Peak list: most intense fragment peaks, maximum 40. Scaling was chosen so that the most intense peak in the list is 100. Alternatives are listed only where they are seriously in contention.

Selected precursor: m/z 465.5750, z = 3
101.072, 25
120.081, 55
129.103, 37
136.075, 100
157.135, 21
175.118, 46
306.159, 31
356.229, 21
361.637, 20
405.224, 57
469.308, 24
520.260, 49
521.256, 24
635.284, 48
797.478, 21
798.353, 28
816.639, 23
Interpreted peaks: 136.075 is imm(Y); 405.224 is y3; 520.260 is y4; 635.284 is y5; 175.118 is y1; 306.159 is y2; 798.353 is y6; 101.072 is imm(Q); 469.308 is b4; 356.229 is b3
Peptide: KQVLQYDDVMR
Match confidence: 99%
Other contenders: none close
Molecular formula: C60H99N17O19S
Theoretical neutral mass: 1393.7024 Da
Precursor mass error: +0.6 ppm
Cleavages seen: 8 of 10
Protein's organism: Streptococcus pneumoniae
Observed mass: 1393.703 Da

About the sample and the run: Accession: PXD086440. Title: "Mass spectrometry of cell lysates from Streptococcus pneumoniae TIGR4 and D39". The study's record names Streptococcus pneumoniae TIGR4 and Streptococcus pneumoniae D39. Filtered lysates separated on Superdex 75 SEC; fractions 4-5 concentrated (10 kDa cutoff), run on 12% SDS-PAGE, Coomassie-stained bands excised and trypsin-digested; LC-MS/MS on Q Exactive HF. Sample conditions: strain: TIGR4; genotype: wild type; material: cell lysate; extract: size-exclusion fractions 4-5, >10 kDa, SDS-PAGE band. The peptides result from digestion with trypsin. Measured on Q Exactive HF.